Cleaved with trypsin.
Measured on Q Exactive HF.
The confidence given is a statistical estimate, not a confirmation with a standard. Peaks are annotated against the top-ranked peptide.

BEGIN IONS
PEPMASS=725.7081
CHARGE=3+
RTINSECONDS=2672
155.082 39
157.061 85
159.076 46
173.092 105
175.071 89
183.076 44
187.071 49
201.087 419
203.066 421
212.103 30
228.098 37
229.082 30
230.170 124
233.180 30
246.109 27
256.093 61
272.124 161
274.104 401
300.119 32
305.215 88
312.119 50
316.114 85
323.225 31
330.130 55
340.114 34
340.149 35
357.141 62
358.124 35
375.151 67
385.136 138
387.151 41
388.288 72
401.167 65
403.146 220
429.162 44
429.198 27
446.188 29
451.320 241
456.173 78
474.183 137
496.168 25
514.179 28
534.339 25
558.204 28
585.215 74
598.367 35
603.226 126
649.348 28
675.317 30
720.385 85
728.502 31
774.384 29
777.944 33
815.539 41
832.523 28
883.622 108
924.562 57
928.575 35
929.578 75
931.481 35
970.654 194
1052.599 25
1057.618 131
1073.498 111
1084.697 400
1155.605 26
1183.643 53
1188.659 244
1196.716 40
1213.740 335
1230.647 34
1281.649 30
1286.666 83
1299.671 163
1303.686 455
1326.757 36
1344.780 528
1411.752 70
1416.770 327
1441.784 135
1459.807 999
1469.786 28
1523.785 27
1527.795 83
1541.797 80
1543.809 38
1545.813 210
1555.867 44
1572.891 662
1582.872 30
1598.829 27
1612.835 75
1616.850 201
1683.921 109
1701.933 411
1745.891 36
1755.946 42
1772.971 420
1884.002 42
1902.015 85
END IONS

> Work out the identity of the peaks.
159.076 is internal DA-CO; 173.092 is internal AE-CO; 175.071 is a2; 183.076 is internal AE-H2O; 187.071 is internal DA; 201.087 is internal AE; 203.066 is b2; 246.109 is a3; 256.093 is b3-H2O; 272.124 is internal AEA; 274.104 is b3; 305.215 is tag ion; 312.119 is internal EAE-H2O; 316.114 is internal DAE; 330.130 is internal EAE; 375.151 is a4; 385.136 is b4-H2O; 387.151 is internal DAEA; 401.167 is internal AEAE; 403.146 is b4; 429.198 is internal AEID; 446.188 is a5; 451.320 is y1; 456.173 is b5-H2O; 474.183 is b5; 534.339 is y4-NH3^2+; 585.215 is b6-H2O; 598.367 is y5-H2O^2+; 603.226 is b6; 777.944 is y8-H2O^2+; 883.622 is y2; 970.654 is y3; 1084.697 is y4; 1196.716 is y5-NH3; 1213.740 is y5; 1344.780 is y6; 1441.784 is y7-H2O; 1459.807 is y7; 1555.867 is y8-NH3; 1572.891 is y8; 1683.921 is y9-H2O; 1701.933 is y9; 1755.946 is y10-NH3; 1772.971 is y10; 1884.002 is y11-H2O; 1902.015 is y11

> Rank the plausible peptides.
{"SDAEAEIDMENSK(tmtpro)K(tmtpro)": "99%"}

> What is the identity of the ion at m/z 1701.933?
m/z 1701.933, ion y9, the last 9 residues (EIDMENSKK), charge 1+.

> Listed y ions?
y1, y2, y3, y4, y5, y6, y7, y8, y9, y10 and y11.

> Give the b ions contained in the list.
b2, b3, b4, b5 and b6.